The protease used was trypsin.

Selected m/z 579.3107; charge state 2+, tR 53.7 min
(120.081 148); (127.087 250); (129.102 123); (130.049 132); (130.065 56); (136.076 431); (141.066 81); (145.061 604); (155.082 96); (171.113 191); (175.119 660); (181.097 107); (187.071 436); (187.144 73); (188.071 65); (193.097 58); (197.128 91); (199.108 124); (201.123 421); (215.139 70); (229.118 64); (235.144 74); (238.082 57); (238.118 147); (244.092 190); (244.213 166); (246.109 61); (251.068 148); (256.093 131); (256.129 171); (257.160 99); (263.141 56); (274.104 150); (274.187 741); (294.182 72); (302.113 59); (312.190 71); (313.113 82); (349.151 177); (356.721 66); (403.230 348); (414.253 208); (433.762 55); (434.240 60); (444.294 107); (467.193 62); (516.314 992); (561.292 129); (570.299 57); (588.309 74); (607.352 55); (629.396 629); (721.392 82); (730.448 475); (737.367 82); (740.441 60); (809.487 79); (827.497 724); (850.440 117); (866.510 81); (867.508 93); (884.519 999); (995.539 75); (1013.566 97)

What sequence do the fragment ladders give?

Precursor m/z = 579.3107, charge = 2+, neutral mass = 1156.607 Da.

The y-ion series, read from the C-terminus, with a start of 19.018 (water plus a proton):
y1 175.119: +156.101 = R
y2 274.187: +99.068 = V
y3 403.230: +129.043 = E
y4 516.314: +113.084 = L/I
y5 629.396: +113.082 = L/I
y6 730.448: +101.052 = T
y7 827.497: +97.049 = P
y8 884.519: +57.022 = G
y9 1013.566: +129.047 = E
MH+ exceeds the last y ion by 144.05, corresponding to tentatively G + S, order unknown

Starting from a proton (1.007), the b series reads from the N-terminus:
b2 145.061: +144.054 = tentatively G + S, order unknown
b3 274.104: +129.043 = E

Combined: [144.054 Da]EGPTLLEVR. These steps give only the mass of each gap. L is written for L/I.

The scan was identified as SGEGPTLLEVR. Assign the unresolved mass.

- SG: calculated 144.053, observed 144.054
Calculated mass 1156.609 Da; observed 1156.607 Da.

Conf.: 0.99
What each peak is: 127.087 is int(GP-CO); 145.061 is b2+; 155.082 is int(GP); 171.113 is int(PT-CO); 175.119 is y1+; 181.097 is int(PT-H2O); 187.071 is int(GE); 187.144 is int(TL-CO); 197.128 is int(TL-H2O); 199.108 is int(PT); 201.123 is int(EV-CO); 215.139 is int(TL); 229.118 is int(EV); 238.118 is int(GPT-H2O); 244.092 is int(GEG); 246.109 is a3+; 256.093 is b3-H2O+; 256.129 is int(GPT); 257.160 is y2-NH3+; 274.104 is b3+; 274.187 is y2+; 294.182 is int(PTL-H2O); 312.190 is int(PTL); 313.113 is b4-H2O+; 356.721 is y6-H2O++; 403.230 is y3+; 414.253 is y7++; 433.762 is y8-H2O++; 516.314 is y4+; 629.396 is y5+; 730.448 is y6+; 809.487 is y7-H2O+; 827.497 is y7+; 866.510 is y8-H2O+; 884.519 is y8+; 1013.566 is y9+